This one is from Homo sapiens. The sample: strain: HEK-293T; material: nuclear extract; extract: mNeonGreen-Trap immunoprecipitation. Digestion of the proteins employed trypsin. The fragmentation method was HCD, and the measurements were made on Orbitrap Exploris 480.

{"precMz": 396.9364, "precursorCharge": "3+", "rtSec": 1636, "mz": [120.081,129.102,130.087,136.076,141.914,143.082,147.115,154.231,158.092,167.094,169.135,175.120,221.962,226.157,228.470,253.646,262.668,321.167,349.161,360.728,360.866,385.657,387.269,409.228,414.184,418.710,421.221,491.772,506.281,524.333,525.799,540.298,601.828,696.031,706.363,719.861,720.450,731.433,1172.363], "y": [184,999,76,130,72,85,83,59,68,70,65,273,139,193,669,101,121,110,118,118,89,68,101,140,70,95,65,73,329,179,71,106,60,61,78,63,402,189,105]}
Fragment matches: 175.120 (y1 +R) | 387.269 (y3 +VI) | 524.333 (y4 +H) | 262.668 (y4^2+) | 720.450 (y6 +PV) | 360.728 (y6^2+) | 158.092 (y1-17)
Sequence: KLKVPVHVIR
Chance of being right: 90%
Close rivals: none
PTMs: none
Formula: C56H101N17O11
Share of listed intensity explained: 21%
Bond coverage: 4 of 9
Organism: Homo sapiens
Residues whose order the peaks leave open: K1-V4, P5-V6, V8-I9